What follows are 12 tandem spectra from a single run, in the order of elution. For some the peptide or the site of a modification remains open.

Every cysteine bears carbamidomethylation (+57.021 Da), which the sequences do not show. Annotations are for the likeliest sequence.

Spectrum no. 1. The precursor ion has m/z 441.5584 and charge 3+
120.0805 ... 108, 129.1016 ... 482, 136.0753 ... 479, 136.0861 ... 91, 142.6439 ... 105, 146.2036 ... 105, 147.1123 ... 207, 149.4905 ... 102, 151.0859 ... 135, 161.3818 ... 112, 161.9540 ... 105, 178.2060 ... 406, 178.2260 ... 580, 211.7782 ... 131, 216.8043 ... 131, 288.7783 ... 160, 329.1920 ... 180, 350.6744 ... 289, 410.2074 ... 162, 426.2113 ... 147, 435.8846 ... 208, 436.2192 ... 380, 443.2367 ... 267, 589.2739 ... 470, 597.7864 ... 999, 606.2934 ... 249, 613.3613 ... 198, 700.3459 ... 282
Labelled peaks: [(597.7864, "y10++"), (136.0753, "immonium Y"), (589.2739, "y5-NH3"), (350.6744, "b6-NH3++"), (700.3459, "b6-NH3"), (443.2367, "y4"), (606.2934, "y5"), (435.8846, "precursor-NH3+++"), (329.1920, "y3"), (426.2113, "y4-NH3")]
Call: KGRPYDYNGPR (very likely, 90%)
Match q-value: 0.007
Observed mass: 1321.653 Da

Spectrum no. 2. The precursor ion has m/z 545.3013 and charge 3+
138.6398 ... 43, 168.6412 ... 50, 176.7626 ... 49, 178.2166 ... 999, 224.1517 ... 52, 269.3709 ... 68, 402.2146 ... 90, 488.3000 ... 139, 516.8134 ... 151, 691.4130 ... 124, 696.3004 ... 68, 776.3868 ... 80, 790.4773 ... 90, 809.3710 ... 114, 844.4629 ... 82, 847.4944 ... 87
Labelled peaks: none made
Call: unassigned
Observed mass: 1632.882 Da

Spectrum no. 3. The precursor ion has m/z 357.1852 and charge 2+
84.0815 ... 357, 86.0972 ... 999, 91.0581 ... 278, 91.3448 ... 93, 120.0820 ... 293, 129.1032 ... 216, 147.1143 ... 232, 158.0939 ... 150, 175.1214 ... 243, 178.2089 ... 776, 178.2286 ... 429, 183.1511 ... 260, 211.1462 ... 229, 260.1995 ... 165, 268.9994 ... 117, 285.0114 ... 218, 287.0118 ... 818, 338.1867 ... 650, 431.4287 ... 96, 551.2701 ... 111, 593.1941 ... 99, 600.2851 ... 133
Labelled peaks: none made
Call: unidentified
Observed mass: 712.356 Da

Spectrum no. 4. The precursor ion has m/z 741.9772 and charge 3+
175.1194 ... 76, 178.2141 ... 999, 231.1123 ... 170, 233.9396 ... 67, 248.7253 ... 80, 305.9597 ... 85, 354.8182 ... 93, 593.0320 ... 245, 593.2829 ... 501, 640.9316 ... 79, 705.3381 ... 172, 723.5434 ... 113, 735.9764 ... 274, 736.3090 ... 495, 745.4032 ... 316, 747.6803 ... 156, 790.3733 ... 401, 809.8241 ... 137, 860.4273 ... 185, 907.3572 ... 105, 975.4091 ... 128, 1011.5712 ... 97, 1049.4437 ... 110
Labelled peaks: none made
Call: no confident match
Observed mass: 2222.910 Da

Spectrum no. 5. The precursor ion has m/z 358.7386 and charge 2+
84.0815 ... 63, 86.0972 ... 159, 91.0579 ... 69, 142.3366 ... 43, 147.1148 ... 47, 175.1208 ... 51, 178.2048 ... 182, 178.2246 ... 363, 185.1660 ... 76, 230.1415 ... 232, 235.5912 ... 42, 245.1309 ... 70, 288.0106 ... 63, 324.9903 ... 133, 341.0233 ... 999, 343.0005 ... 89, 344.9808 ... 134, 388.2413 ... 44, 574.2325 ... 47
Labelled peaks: none made
Call: no peptide assigned
Observed mass: 715.463 Da

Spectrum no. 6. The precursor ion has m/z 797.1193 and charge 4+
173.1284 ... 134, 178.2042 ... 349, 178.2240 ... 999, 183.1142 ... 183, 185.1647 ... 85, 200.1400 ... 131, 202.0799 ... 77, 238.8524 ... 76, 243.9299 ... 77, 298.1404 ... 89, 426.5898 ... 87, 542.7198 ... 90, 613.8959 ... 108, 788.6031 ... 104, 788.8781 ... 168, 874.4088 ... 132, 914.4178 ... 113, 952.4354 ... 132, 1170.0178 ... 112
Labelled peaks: none made
Call: not identified
Observed mass: 3184.448 Da

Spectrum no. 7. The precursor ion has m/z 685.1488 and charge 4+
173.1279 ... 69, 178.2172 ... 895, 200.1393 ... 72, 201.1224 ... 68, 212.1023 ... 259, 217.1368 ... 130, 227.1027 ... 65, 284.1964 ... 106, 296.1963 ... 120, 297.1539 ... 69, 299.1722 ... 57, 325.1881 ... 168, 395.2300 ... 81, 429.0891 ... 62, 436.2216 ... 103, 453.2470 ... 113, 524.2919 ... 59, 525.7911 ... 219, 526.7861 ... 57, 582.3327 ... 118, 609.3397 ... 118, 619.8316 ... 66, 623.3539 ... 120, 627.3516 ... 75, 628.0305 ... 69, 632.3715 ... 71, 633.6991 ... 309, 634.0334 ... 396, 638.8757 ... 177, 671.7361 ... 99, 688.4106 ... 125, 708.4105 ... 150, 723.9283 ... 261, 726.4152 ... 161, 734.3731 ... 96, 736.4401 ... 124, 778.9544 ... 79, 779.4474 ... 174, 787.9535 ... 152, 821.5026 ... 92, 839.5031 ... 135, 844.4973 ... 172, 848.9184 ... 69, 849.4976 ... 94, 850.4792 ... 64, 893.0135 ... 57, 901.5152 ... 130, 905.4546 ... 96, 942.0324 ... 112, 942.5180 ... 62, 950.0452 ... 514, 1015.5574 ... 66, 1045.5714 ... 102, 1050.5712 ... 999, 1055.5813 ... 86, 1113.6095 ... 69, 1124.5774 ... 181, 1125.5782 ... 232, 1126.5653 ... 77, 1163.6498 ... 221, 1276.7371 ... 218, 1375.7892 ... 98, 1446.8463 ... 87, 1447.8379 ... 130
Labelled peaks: none made
Call: unassigned
Observed mass: 2736.566 Da

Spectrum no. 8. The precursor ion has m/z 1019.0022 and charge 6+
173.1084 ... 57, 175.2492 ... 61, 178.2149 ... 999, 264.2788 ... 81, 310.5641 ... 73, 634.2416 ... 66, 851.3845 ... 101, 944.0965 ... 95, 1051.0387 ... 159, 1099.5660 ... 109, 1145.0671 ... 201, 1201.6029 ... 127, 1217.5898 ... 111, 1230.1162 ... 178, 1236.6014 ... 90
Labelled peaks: none made
Call: not identified
Observed mass: 6107.970 Da

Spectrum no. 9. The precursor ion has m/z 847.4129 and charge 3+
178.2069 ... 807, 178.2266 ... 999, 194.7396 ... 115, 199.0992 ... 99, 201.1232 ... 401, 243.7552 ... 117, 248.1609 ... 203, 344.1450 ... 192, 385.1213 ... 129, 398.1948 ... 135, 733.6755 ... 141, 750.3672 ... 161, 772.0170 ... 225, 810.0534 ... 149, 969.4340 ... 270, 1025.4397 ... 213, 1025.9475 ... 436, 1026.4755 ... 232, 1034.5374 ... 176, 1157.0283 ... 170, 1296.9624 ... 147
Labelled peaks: none made
Call: no reliable match
Observed mass: 2539.217 Da

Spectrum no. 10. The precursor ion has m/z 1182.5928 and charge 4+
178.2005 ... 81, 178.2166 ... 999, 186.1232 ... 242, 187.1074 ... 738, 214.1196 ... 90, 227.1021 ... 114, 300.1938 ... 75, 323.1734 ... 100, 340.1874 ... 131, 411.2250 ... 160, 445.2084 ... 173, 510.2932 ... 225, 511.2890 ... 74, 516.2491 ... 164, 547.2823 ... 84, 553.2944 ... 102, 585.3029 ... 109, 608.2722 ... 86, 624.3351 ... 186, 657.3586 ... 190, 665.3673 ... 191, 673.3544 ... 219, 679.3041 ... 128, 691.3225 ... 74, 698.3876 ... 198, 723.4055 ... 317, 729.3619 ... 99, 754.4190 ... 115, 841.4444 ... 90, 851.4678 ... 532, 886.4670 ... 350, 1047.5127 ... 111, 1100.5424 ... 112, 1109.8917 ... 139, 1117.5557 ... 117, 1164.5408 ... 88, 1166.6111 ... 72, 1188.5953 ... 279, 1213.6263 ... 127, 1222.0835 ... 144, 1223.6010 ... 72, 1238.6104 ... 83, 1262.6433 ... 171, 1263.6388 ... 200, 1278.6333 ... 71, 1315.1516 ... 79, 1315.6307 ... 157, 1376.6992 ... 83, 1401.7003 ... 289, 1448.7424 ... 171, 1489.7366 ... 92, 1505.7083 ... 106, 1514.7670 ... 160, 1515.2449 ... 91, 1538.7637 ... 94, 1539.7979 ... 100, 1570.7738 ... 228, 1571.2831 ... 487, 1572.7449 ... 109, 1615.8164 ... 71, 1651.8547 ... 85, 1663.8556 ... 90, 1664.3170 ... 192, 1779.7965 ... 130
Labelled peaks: none made
Call: no confident match
Observed mass: 4726.342 Da

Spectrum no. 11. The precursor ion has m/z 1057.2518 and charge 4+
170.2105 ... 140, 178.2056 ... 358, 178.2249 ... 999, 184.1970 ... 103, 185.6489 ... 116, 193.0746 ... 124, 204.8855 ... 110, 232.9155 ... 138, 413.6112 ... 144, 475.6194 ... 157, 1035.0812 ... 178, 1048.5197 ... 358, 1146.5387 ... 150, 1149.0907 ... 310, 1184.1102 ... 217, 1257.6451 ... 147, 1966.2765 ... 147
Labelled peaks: [(1048.5197, "y17++"), (1184.1102, "y20++"), (1257.6451, "y21++")]
Call: GCDNNFIEDVLGYTNFASIPQK(gg)MTHLPELDTLSSER (toss-up, 60%)
Observed mass: 4224.978 Da

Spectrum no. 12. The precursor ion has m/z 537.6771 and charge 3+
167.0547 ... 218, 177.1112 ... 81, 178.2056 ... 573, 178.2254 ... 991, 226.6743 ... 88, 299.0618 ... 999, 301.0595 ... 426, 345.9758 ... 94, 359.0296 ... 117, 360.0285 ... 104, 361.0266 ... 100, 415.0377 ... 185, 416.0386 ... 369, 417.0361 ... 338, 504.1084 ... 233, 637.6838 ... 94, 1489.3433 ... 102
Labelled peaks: none made
Call: none found
Observed mass: 1610.009 Da

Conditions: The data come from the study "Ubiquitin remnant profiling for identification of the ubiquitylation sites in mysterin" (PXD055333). Source species: Homo sapiens. Enzymatic digestion was performed using trypsin. Mass spectrometer: Orbitrap Fusion Lumos. Fragmentation method: HCD.